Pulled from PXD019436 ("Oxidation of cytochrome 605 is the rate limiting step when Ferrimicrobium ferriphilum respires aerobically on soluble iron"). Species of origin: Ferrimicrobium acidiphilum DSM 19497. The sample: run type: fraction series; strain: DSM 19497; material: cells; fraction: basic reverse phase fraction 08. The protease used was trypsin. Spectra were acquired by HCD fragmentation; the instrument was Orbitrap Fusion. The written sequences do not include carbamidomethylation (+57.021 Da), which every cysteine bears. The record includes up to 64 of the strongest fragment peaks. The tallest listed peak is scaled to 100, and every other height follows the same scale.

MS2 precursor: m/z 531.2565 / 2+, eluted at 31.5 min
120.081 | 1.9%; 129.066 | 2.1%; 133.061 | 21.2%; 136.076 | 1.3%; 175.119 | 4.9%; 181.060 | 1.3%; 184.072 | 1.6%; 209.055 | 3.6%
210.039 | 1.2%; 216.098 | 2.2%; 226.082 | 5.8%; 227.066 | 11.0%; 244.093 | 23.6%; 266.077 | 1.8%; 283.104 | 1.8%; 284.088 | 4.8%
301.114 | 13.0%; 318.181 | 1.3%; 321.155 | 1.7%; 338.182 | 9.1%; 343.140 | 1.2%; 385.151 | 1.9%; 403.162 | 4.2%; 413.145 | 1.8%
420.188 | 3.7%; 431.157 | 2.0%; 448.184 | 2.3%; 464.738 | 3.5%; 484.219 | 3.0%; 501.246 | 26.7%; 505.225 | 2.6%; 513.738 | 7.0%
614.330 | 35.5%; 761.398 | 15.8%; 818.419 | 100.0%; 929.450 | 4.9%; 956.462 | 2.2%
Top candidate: DQGFLYYR, 0.99
Chemical formula: C50H68N12O14 | Explained intensity: 83% | Cleavages seen: 6 of 7 | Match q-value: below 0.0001 | Protein match: Putative ABC transporter-binding protein (FEAC_27220, A0A0D8FQH5) | Location: 164-171 | Protein's organism: Ferrimicrobium acidiphilum | Peptide ends: one end was not made by the enzyme | Residues the ladder does not order: D1-Q2
Marked peaks: y6+ at 818.42 | y4+ at 614.33 | y3+ at 501.25 | b2+ at 244.09 | y5+ at 761.40 | b3+ at 301.11 | b2-NH3+ at 227.07 | y2+ at 338.18 | b2-H2O+ at 226.08 | y7-NH3+ at 929.45 | y1+ at 175.12 | b3-NH3+ at 284.09 | a4+ at 420.19 | y3-NH3+ at 484.22 | b4+ at 448.18 | a2+ at 216.10 | b4-NH3+ at 431.16 | imm F at 120.08 | b3-H2O+ at 283.10 | y2-NH3+ at 321.16 | GFL internal at 318.18 | imm Y at 136.08